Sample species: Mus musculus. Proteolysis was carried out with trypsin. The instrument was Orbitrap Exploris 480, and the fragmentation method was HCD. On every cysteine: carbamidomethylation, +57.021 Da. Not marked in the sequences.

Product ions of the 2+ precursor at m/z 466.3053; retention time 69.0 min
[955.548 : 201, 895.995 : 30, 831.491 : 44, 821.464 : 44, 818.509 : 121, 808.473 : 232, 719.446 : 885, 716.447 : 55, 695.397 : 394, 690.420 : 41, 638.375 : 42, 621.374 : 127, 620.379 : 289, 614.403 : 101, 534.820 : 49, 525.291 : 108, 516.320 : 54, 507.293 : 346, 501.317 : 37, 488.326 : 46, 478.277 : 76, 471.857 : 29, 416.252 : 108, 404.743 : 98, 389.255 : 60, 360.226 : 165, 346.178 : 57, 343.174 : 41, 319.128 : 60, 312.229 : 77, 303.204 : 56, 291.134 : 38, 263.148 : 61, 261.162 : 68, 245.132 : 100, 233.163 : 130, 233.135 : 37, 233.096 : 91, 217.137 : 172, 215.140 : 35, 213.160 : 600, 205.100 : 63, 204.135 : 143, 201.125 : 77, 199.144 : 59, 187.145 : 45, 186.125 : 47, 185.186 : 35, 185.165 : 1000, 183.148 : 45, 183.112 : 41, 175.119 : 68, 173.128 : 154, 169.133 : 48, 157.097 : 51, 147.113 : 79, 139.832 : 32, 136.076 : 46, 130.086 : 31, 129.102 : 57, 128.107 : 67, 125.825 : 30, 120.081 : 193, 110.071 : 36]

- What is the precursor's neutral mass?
  It is 930.596 Da, since (m/z − 1.00728) × 2 gives that value.

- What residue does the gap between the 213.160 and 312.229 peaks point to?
  The spacing of 99.069 matches valine (V), whose residue mass is 99.068.

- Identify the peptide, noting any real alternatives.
  LVVLFGVGK
Match probability: 0.99
Competing matches: -

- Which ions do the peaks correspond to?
  147.113 = y1, 204.135 = y2, 303.204 = y3, 360.226 = y4, 507.293 = y5, 620.379 = y6, 719.446 = y7, 818.509 = y8, 213.160 = b2, 312.229 = b3, 129.102 = y1-H2O, 130.086 = y1-NH3, 186.125 = y2-H2O, 185.165 = a2, 157.097 = internal GV, 199.144 = internal VV, 233.163 = internal LF-CO, 261.162 = internal LF, 120.081 = imm(F)
Probably mixed in: VTMLFLGLHNVR/3 at m/z 467.27, with 175.119 = y1, 201.125 = b2, 525.291 = y4, 638.375 = y5, 695.397 = y6, 955.548 = y8